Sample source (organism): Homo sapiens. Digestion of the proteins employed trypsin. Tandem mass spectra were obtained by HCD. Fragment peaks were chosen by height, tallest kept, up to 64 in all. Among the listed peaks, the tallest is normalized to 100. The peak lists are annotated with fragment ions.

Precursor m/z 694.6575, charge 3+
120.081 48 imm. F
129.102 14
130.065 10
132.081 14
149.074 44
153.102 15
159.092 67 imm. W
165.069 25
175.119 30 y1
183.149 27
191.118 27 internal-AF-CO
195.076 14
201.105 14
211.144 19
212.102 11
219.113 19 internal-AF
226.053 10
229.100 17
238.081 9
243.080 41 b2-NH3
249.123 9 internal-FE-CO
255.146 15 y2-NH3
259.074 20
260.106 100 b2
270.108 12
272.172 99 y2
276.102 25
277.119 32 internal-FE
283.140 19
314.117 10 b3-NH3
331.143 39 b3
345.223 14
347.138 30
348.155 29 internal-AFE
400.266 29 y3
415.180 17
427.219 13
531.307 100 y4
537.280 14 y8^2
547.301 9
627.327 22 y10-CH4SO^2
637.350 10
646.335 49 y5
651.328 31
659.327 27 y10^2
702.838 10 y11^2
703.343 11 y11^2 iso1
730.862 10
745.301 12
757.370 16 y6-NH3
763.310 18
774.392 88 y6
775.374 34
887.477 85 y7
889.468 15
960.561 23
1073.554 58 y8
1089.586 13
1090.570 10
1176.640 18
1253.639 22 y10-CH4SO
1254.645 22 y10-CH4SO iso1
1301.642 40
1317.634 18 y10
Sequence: MQAFEASPM(+15.99)WLQDMKPR, 90%; or M(+15.99)QAFEASPMWLQDMKPR, 5%
Too few site-determining ions to place the modification firmly.
Mods: oxidation on M9 | Molecular formula: C91H140N24O26S3 | From protein: V-set and transmembrane domain-containing protein 2A (VSTM2A, Q8TAG5) | Location: 157-173 | Taxon: Homo sapiens | Observed mass: 2080.951 Da